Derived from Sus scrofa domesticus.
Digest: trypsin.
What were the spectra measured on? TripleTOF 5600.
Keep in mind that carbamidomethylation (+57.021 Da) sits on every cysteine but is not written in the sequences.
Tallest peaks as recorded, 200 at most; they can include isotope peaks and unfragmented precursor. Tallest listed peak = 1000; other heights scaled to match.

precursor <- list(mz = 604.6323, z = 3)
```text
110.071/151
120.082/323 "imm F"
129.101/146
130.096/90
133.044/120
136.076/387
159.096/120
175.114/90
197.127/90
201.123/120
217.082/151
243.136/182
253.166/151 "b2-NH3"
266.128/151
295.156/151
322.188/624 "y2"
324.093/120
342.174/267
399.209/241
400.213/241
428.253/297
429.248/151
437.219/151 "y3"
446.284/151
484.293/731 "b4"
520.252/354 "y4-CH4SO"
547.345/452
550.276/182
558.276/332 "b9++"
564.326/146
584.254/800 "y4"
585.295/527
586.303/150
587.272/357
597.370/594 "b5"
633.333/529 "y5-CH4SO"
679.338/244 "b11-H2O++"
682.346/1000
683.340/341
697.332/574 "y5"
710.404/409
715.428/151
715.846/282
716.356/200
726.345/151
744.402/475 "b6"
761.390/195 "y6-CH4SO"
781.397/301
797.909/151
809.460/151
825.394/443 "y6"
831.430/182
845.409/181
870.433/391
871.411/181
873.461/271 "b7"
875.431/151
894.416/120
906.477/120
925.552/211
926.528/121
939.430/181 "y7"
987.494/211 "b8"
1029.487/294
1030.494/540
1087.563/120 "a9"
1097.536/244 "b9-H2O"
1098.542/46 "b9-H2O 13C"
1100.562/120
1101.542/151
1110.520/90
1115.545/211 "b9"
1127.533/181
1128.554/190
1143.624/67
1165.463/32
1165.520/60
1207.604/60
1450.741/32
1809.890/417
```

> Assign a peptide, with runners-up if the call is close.
IRVDIM[+15.9949]ENQIM[+15.9949]DFR
P(correct): 99%

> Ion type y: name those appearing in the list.
y2, y3, y4, y5, y6 and y7.

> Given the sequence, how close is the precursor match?
Since the calculated m/z is 604.6308, the error works out to +2.5 ppm.

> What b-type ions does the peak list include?
b4, b5, b6, b7, b8 and b9.